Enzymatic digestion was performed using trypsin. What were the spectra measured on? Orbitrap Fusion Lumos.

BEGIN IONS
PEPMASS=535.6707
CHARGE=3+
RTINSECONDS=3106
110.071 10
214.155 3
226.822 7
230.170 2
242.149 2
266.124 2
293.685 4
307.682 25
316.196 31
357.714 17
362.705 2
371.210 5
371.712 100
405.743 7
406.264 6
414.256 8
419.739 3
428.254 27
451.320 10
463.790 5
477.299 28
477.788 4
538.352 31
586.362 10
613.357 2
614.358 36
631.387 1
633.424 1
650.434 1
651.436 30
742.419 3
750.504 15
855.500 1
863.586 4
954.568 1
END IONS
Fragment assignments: {"451.32": "y1", "538.35": "y2", "651.44": "y3", "750.50": "y4", "863.59": "y5", "406.26": "b1", "477.30": "b2", "614.36": "b3", "307.68": "b3++", "742.42": "b4", "371.71": "b4++", "855.50": "b5", "428.25": "b5++", "954.57": "b6", "477.79": "b6++", "633.42": "y3-H2O", "362.71": "b4-H2O++", "419.74": "b5-NH3++", "586.36": "a3", "214.16": "int. QL-CO", "242.15": "int. QL", "266.12": "int. HQ", "110.07": "Imm-H"}
Sequence: (+304.21)-TAHQLVLSK(+304.21) 99%
PTMs: a TMTpro tag on the N-terminus and a TMTpro tag on K9 | Elemental formula: C60[13C]14H127N15[15N]4O19 | Monoisotopic mass: 1603.9907 Da | Share of listed intensity explained: 80% | Bond coverage: 8 of 8 | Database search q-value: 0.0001 | Order taken from the database: none